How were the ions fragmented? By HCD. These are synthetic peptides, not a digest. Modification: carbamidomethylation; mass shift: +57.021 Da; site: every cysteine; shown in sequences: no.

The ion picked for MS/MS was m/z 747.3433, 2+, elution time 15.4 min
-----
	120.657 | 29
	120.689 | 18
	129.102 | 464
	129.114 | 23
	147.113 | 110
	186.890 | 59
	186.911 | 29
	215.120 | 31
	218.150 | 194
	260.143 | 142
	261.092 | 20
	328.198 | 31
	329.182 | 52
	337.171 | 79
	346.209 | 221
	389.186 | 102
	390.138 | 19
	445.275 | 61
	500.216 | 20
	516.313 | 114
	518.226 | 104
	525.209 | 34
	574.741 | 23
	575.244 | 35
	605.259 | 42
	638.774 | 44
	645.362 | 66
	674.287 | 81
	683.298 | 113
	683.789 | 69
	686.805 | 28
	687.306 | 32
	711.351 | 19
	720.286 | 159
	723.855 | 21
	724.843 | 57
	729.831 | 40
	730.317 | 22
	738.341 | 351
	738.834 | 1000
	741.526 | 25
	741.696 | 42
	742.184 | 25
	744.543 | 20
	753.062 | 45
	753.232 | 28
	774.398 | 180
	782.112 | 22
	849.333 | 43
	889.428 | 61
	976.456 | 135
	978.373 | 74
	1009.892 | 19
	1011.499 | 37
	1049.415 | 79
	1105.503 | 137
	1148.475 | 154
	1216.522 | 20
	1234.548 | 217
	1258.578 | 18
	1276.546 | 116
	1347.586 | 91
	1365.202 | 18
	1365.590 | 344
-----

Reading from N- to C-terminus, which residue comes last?
Lysine (K)

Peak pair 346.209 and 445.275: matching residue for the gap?
Difference 99.066, in line with valine (V) (residue mass 99.068).

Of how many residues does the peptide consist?
Length: 13 residues.

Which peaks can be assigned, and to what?
y1 +K (147.113), y2 +A (218.150), y3 +Q (346.209), y4 +V (445.275), y5 +A (516.313), y6 +E (645.362), y7 +E (774.398), y8 +D (889.428), y9 +S (976.456), y10 +E (1105.503), y11 +E (1234.548), y12 +M (1365.590), y12²⁺ (683.298), b2 +KM (260.143), b3 +E (389.186), b4 +E (518.226), b5 +S (605.259), b6 +D (720.286), b7 +E (849.333), b8 +E (978.373), b9 +A (1049.415), b9²⁺ (525.209), b10 +V (1148.475), b10²⁺ (574.741), b11 +Q (1276.546), b11²⁺ (638.774), b12 +A (1347.586), b12²⁺ (674.287), y1-H2O (129.102), y3-H2O (328.198), y3-NH3 (329.182), y11-H2O (1216.522), b4-H2O (500.216), parent-H2O²⁺ (738.341), parent-NH3²⁺ (738.834), internal ME (261.092)

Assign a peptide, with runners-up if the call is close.
KMEESDEEAVQAK
Chance of being right: 0.99
Competing matches: none

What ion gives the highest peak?
m/z: 738.834 | Ion: parent-NH3²⁺ | Description: the whole peptide after loss of ammonia

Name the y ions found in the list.
y1, y2, y3, y4, y5, y6, y7, y8, y9, y10, y11 and y12.

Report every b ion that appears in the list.
b2, b3, b4, b5, b6, b7, b8, b9, b10, b11 and b12.

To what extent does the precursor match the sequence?
Since the calculated m/z is 747.3430, the error works out to +0.3 ppm.